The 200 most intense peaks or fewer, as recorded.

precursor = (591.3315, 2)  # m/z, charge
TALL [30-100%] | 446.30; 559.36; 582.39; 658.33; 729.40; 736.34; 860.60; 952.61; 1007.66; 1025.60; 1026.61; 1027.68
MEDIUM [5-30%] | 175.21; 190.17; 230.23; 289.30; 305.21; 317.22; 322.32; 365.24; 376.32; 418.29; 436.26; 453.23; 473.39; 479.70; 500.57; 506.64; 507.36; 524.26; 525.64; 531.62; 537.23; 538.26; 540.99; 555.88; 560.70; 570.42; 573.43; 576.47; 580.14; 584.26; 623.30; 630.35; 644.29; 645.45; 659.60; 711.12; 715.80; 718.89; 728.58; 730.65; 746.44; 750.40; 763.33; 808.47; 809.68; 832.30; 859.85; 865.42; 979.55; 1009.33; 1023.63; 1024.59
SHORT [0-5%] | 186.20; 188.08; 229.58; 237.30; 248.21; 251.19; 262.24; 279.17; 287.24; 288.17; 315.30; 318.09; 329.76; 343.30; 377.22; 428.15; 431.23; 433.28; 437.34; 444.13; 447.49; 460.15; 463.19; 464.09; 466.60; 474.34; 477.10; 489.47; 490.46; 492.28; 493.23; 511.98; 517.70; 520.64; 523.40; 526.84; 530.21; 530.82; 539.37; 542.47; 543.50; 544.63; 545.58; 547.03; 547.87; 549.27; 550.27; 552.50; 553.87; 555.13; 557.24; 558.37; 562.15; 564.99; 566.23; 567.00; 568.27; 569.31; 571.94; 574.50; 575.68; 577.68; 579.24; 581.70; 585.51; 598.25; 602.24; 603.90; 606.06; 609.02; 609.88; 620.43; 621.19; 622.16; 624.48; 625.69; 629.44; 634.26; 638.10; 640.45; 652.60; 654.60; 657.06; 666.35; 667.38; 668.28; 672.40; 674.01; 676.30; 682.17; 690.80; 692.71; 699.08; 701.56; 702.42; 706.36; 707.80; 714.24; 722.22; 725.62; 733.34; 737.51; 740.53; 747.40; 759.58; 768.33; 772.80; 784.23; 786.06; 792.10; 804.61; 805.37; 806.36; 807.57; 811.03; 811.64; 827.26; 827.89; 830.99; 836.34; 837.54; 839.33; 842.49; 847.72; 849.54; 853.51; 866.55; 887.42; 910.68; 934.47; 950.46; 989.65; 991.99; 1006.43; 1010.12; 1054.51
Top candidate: (+229.16)-SELVAMFR (99%)
Monoisotopic mass: 1180.6477 Da | Explained intensity: 42% | Backbone bonds with an ion: 7 of 7 | Order not fixed by the main ion series: none
Fragment annotation: 729.40 [b5], 860.60 [b6], 582.39 [precursor-H2O^2], 658.33 [b4], 736.34 [y6], 446.30 [b2], 1007.66 [b7], 559.36 [b3], 305.21 [y2-NH3], 436.26 [y3-NH3], 865.42 [y7], 623.30 [y5], 524.26 [y4], 175.21 [y1], 317.22 [b1], 418.29 [a2], 322.32 [y2], 453.23 [y3], 289.30 [a1], 428.15 [b2-H2O], 737.51 [y6 M+1], 640.45 [b4-H2O], 447.49 [b2 M+1], 624.48 [y5 M+1], 866.55 [y7 M+1], 437.34 [y3-NH3 M+1]

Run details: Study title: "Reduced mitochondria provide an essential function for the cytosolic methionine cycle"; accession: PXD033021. The sample was obtained from Paratrimastix pyriformis. Differential centrifugation fractions (9 pellets plus cytosol); SP3 trypsin digestion; TMT10plex labelling; pooled and high-pH reversed-phase fractionated into 8 fractions; nanoLC on 50 cm EASY-Spray column, Orbitrap Fusion SPS-MS3. Recorded for this sample: material: cells; tmt channels: differential centrifugation subcellular fractions (LOPIT). For digestion, trypsin was used. The instrument in this experiment was Orbitrap Fusion; ions were fragmented by CID. Low-resolution MS/MS; allow 0.5 m/z on fragment masses.